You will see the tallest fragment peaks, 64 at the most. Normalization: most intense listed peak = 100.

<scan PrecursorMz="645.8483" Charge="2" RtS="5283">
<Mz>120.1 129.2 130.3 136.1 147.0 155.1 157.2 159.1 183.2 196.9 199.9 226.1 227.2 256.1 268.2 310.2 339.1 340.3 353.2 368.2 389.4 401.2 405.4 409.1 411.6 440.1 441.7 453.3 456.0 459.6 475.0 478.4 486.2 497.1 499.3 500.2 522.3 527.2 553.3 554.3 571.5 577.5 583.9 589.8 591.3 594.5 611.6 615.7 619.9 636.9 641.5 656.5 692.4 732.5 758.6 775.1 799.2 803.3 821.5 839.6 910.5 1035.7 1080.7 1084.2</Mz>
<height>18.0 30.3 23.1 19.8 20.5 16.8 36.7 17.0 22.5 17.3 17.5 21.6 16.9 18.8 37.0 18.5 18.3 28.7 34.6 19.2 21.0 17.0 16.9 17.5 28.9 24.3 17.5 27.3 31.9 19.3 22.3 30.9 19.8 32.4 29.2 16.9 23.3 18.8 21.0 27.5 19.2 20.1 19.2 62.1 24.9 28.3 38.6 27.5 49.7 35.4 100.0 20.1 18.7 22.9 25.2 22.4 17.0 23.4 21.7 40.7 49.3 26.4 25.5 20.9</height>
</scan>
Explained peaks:
692.4,y6
839.6,y7 +F
910.5,y8 +A
456.0,y8++
1080.7,y10 +GL
589.8,y11++ +P
268.2,b3 +LPG
157.2,y1-H2O
821.5,y7-H2O
183.2,a2
636.9,parent-H2O++
120.1,F immonium
Sequence: LPGLAFLDSAMR - strong, 95%
Modified residues: none
Elemental formula: C58H95N15O16S
Calculated mass: 1289.6802 Da
Error: +1.4 ppm
Share of listed intensity explained: 24%
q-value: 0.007
Neutral mass: 1289.682 Da
Residues the ladder does not order: L7-R12

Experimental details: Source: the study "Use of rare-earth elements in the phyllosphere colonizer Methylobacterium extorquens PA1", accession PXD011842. The specimen is from Methylorubrum extorquens PA1. Experimental condition: strain: PA1; material: bacterial cells; setting: in planta (Arabidopsis thaliana phyllosphere). The protease here was trypsin. Data were collected with HCD fragmentation on Orbitrap Fusion. Fragments were measured at unit resolution, so match them within 0.5 m/z.